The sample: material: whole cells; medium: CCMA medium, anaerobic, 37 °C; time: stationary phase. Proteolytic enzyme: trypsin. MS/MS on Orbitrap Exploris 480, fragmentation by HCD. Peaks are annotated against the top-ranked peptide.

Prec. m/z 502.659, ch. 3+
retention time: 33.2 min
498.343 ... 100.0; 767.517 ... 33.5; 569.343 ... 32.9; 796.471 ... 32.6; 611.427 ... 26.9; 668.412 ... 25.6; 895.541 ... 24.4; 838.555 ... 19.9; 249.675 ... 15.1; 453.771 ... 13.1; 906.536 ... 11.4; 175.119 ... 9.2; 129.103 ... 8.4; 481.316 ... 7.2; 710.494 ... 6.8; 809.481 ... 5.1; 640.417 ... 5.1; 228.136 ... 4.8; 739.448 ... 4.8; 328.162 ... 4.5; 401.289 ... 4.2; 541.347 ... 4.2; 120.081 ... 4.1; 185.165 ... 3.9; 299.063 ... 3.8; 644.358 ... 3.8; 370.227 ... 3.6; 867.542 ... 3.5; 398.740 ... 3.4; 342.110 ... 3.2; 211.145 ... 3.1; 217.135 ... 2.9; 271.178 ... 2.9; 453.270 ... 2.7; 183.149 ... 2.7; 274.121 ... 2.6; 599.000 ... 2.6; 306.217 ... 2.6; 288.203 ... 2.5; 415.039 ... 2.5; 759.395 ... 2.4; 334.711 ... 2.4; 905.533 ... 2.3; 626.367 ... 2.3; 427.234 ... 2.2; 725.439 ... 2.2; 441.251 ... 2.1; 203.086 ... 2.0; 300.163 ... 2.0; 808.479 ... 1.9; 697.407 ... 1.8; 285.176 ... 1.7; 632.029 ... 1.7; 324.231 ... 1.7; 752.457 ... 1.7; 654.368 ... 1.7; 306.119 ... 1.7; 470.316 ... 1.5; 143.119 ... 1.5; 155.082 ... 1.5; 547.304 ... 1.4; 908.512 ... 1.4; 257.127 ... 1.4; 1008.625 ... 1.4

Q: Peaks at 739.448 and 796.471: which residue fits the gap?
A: Taking the difference yields 57.023, in agreement with glycine (G), residue mass 57.021.

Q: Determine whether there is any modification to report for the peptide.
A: The answer is no.

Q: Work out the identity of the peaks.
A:
y4: 498.343
y7: 767.517
b7: 569.343
b10: 796.471
y5: 611.427
b8: 668.412
b11: 895.541
y8: 838.555
y4++: 249.675
y1: 175.119
y4-NH3: 481.316
y6: 710.494
a8: 640.417
IGG internal: 228.136
b9: 739.448
y3: 401.289
a7: 541.347
b9++: 370.227
a11: 867.542
b10++: 398.740
IP internal: 211.145
y2-NH3: 271.178
IP-CO internal: 183.149
y5++: 306.217
y2: 288.203
b8++: 334.711
b7++: 285.176
IPL internal: 324.231
GGAA internal: 257.127
b12: 1008.625

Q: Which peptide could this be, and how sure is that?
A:
1) KIGGAAAVAGVIPLLR [99%]

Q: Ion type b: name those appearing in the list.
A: b7, b8, b9, b10, b11 and b12.